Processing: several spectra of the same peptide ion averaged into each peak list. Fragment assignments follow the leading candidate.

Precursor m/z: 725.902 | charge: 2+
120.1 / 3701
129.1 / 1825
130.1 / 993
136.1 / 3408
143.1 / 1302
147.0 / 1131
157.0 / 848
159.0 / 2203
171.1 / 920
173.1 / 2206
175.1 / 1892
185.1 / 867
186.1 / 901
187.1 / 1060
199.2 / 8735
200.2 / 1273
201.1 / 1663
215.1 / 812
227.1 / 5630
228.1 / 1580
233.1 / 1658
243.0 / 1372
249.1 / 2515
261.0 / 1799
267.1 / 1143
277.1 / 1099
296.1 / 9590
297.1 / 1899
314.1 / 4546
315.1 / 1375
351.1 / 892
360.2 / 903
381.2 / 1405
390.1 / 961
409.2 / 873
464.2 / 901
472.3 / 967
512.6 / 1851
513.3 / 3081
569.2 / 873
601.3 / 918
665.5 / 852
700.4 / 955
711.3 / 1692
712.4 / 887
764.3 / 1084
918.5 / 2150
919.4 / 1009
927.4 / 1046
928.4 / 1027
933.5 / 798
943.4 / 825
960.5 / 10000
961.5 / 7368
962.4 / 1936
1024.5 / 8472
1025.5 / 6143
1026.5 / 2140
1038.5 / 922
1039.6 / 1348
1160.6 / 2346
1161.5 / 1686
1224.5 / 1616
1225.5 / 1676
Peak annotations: y1 175.1; y5 665.5; y6 764.3; y7 927.4; y7^2 464.2; y8 1024.5; y10 1224.5; b2 227.1; b3 314.1; y1-18 157.0; b3-18 296.1; b4-18 409.2; a2 199.2; immonium Y 136.1; y8 M+1 1025.5
Peptide candidates:
#1 LISIPYVEM(ox)TLR (0.99)
Matched intensity: 39% | Stretches of unproven order: E8-L11

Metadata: This one is from Zea mays. Tandem mass spectra were obtained by HCD. Fragment masses are of low resolution, good to about 0.5 m/z.